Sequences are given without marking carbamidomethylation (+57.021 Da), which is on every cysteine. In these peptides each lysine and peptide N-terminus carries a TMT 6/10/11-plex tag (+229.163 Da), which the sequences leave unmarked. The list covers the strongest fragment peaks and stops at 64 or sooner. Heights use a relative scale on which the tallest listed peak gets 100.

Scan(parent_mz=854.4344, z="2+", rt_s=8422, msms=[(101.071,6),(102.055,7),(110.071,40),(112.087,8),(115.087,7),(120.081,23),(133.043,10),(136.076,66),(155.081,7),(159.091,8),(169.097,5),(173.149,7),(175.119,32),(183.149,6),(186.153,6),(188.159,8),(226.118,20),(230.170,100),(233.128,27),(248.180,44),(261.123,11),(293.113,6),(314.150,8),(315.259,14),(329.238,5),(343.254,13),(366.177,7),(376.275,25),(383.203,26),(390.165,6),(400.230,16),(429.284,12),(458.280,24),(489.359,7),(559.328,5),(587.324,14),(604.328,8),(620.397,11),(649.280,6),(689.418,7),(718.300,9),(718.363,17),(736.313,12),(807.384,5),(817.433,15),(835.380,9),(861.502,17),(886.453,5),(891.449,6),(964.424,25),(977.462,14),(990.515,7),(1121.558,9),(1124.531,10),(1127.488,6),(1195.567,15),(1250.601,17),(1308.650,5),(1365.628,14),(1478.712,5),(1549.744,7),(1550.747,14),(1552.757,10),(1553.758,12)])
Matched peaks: 175.119 (y1 +R); 400.230 (y3 +PQ); 891.449 (y7); 990.515 (y8 +V); 1121.558 (y9 +M); 1250.601 (y10 +E); 1365.628 (y11 +D); 343.254 (b1 +I); 458.280 (b2 +D); 587.324 (b3 +E); 718.363 (b4 +M); 817.433 (b5 +V); 977.462 (b6 +C); 1124.531 (b7 +F); 1195.567 (b8 +A); 1308.650 (b9 +L); 383.203 (y3-17); 315.259 (a1); 559.328 (a3); 101.071 (imm Q); 102.055 (imm E); 112.087 (imm R-17); 120.081 (imm F); 133.043 (imm C(cam)); 230.170 (cleaved tag)
Plausible peptides: {"IDEMVCFALPQR": "90%"}
Molecular formula: C72[13C]4H123N18[15N]O21S2
Calculated monoisotopic mass: 1706.8687 Da
Mass error: -8.5 ppm
Backbone bonds with an ion: 10 of 11
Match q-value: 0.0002
From protein: ATPase family AAA domain-containing protein 3A (Atad3a, Q925I1)
Position in protein: 466-477
Taxon: Mus musculus

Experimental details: Derived from Mus musculus. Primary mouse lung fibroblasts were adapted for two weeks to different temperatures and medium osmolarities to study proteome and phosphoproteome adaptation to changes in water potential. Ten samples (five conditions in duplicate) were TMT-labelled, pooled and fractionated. Recorded for this sample: material: primary lung fibroblasts; tmt channels: control, hypoosmotic, hyperosmotic, low temperature, high temperature (duplicates) mixed in one run. Enzyme used for proteolysis: trypsin. Fragmentation by HCD; spectra measured on Q Exactive.